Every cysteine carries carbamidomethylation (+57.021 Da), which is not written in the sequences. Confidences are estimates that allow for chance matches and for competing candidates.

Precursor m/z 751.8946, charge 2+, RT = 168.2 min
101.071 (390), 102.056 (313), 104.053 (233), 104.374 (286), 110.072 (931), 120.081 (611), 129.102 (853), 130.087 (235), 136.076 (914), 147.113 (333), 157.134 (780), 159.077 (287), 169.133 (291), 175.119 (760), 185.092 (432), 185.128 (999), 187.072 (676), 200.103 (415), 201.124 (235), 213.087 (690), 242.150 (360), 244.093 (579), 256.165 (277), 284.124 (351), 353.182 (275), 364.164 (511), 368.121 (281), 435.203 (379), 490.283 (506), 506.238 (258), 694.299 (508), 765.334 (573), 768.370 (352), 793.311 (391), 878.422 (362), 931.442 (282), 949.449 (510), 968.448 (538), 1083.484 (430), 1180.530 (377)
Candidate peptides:
  ALAQGLALAGMAACGK (firm, 99%)
Modifications: only the fixed ones
Calculated monoisotopic mass: 1501.7745 Da
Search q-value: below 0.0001
Source protein: Beta-hexosaminidase (nagZ, Q7WH65)
Position in protein: 164-179
Taxon: Bordetella bronchiseptica
Precursor neutral mass: 1501.775 Da
Ions assigned: 185.128 [b2], 129.102 [y1-18], 157.134 [a2], 765.334 [y8], 364.164 [y3], 949.449 [y10], 694.299 [y7], 101.071 [Imm-Q], 435.203 [y4], 878.422 [y9], 242.150 [int(GLA)], 147.113 [y1], 256.165 [b3], 506.238 [y5], 130.087 [y1-17], 104.053 [Imm-M]
Probably mixed in: YYVHDDPSVPDAEYDALMR [z=3] - 175.119 [y1], 490.283 [y4], 768.370 [y6], 793.311 [b6], 968.448 [y8], 1083.484 [y9], 1180.530 [y10]

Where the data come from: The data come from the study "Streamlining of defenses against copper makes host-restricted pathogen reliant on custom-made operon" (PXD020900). The sample originates from Bordetella bronchiseptica. Protease used: trypsin. Analysis was carried out on Q Exactive.